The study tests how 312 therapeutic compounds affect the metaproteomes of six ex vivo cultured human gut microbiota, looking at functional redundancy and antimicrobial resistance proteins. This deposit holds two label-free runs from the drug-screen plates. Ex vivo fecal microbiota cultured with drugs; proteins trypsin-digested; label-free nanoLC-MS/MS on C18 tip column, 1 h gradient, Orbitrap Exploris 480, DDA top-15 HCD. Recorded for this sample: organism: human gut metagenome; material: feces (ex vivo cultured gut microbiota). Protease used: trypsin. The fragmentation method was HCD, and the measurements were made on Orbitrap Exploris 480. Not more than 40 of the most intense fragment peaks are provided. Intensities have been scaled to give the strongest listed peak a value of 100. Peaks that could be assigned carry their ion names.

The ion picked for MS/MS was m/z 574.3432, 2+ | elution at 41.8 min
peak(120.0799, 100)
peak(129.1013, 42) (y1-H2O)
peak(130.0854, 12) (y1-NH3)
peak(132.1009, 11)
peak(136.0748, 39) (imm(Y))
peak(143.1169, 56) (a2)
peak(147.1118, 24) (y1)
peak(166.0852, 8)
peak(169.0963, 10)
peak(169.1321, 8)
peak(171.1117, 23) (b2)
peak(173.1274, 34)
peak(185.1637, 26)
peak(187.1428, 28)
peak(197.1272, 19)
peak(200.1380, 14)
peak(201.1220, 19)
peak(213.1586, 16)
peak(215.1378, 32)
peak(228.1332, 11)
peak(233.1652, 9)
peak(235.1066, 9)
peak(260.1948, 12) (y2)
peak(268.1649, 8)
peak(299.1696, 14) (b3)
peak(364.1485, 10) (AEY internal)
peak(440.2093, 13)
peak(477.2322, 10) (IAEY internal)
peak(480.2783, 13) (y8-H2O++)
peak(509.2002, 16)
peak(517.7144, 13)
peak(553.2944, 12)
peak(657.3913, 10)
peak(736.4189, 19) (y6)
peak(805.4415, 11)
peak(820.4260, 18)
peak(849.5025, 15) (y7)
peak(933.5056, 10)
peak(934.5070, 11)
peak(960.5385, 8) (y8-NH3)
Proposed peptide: AVQIAEYLIK (low) / AVQIAEYLLK (low)
The I/L forms fit the peaks equally well.
Observed mass: 1146.672 Da